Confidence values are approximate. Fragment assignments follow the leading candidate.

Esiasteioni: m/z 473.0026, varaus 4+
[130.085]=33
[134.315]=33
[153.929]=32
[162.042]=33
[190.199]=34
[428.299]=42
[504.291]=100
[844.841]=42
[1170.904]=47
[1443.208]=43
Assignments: 130.09 -> y1-NH3, 504.29 -> y4
Possible identities:
1) GKKPDQQIFDDINSRK: 60%

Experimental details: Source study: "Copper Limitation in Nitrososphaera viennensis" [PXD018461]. Sampled organism(s): Nitrososphaera viennensis EN76. The sample: strain: EN76; material: cells; treatment: copper limitation (TETA chelator); time: 13 days; extract: TRIzol protein extract. Protease for the digest: trypsin. Which instrument? Q Exactive Plus. Peaks come from MaxQuant's processed lists, in which most multiply charged fragments are given as 1+.